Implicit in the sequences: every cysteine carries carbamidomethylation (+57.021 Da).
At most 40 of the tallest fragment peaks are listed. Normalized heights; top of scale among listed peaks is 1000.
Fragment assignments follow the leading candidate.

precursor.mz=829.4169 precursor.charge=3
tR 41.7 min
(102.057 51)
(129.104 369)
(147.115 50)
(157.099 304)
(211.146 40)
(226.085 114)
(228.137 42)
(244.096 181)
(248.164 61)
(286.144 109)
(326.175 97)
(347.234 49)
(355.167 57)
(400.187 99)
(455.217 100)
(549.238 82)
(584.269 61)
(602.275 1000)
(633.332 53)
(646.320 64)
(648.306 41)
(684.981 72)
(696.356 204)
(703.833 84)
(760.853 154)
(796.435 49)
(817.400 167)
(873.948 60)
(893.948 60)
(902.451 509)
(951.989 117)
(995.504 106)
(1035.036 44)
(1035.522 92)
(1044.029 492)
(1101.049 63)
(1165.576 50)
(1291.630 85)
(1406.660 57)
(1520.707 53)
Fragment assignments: imm. E at 102.057; a2+ at 129.104; y1+ at 147.115; b2+ at 157.099; int EN-H2O at 226.085; int LN at 228.137; int EN at 244.096; y2+ at 248.164; b3+ at 286.144; y3+ at 347.234; b4+ at 400.187; y6+ at 633.332; y12++ at 646.320; y13++ at 703.833; y14++ at 760.853; y15++ at 817.400; y16++ at 873.948; y17++ at 902.451; y18++ at 951.989; y19++ at 995.504; y20-NH3++ at 1035.522; y20++ at 1044.029; y21++ at 1101.049; y22++ at 1165.576; y12+ at 1291.630; y13+ at 1406.660; y14+ at 1520.707
First choice: GVENPSVGLLNN(deam)GTEENKGNDVTK (98%)
PTMs: deamidation on N12
Elemental formula: C102H168N30O42
Error: +14.3 ppm
Cleavages seen: 15 of 23
From protein: Phosphate acyltransferase (plsX, A0AAW9K0L1)
Neutral mass: 2485.229 Da
Residues the ladder does not order: G1-V2, G13-K18, G19-D21

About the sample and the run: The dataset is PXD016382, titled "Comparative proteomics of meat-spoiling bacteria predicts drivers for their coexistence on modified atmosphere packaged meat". Proteins were subjected to digestion with trypsin. How were the spectra acquired? On Q Exactive HF-X, using HCD.